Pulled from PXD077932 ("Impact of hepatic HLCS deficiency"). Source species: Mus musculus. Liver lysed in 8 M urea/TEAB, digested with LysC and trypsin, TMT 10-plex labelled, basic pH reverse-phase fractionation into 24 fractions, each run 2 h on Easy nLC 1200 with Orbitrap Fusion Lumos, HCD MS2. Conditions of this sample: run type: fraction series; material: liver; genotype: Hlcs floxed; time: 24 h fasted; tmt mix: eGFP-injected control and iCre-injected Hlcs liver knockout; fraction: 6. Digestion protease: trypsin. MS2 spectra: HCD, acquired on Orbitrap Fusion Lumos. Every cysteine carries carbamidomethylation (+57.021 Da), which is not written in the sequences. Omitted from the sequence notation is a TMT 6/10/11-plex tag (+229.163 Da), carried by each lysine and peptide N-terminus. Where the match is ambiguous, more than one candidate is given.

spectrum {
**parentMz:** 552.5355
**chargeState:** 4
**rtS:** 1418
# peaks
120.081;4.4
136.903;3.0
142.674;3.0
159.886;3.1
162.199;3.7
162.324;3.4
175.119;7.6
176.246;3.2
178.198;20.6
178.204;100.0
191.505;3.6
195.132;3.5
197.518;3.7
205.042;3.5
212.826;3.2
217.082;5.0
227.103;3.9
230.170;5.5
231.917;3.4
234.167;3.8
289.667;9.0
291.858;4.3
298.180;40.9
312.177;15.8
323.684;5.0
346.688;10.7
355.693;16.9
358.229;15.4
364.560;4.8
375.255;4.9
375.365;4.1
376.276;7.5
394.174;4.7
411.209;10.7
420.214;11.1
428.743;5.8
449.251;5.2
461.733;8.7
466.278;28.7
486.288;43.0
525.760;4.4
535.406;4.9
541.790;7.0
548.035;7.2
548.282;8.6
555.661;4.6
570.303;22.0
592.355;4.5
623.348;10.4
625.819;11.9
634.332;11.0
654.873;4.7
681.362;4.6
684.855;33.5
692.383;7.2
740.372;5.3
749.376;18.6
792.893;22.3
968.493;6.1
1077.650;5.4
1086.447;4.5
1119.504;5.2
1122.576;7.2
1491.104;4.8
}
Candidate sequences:
1. QQHSETQGPEFSRPPPR (prob. 99%)
Monoisotopic mass: 2206.1082 Da | Mass error: +2.1 ppm | Explained intensity: 56% | Backbone bonds with an ion: 11 of 16 | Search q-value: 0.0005 | Protein's organism: Mus musculus | Observed mass: 2206.113 Da | Specificity: one end was not made by the enzyme
Matched peaks: {"175.119": "y1", "466.278": "y4", "428.743": "y7^2", "541.790": "y9^2", "570.303": "y10^2", "634.332": "y11^2", "684.855": "y12^2", "749.376": "y13^2", "792.893": "y14^2", "358.229": "b1", "486.288": "b2", "623.348": "b3", "312.177": "b3^2", "355.693": "b4^2", "420.214": "b5^2", "449.251": "y4-NH3", "692.383": "y6-NH3", "1122.576": "y10-NH3", "625.819": "y11-NH3^2", "740.372": "y13-H2O^2", "346.688": "b4-H2O^2", "411.209": "b5-H2O^2", "461.733": "b6-H2O^2", "525.760": "b7-H2O^2", "548.035": "precursor-H2O^4", "548.282": "precursor-NH3^4", "217.082": "internal-SE", "227.103": "internal-PE", "120.081": "immonium F", "230.170": "intact tag"}